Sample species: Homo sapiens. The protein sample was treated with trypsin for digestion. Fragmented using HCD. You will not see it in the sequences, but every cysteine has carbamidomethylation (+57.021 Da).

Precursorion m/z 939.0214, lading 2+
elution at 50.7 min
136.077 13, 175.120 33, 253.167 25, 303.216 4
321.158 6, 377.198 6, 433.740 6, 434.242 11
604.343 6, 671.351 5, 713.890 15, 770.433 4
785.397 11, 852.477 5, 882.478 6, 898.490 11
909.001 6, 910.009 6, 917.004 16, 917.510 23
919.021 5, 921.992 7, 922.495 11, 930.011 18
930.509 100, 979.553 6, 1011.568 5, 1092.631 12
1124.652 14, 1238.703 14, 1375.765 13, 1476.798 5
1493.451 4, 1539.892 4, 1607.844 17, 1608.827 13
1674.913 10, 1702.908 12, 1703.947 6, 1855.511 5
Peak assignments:
y1 +R	175.120
y5	671.351
y6 +N	785.397
y7 +L	898.490
y8 +L	1011.568
y9 +L	1124.652
y10 +N	1238.703
y11 +H	1375.765
y12 +T	1476.798
y13 +M	1607.844
y14^2 +R	882.478
b7^2	433.740
b8 +L	979.553
b9 +L	1092.631
b12^2 +NYG	713.890
b13^2 +L	770.433
b14 +Y	1702.908
y2-NH3	321.158
y3-NH3	434.242
b2-NH3	253.167
parent-H2O^2	930.011
parent-NH3^2	930.509
Y immonium	136.077
Best hit: IRMTHNLLLNYGLYR 99%
PTMs: none
Chemical formula: C85H137N25O21S
Precursor mass error: +7.5 ppm
Intensity explained: 73%
Backbone bonds with an ion: 13 of 14
Residues whose order the peaks leave open: Y11-G12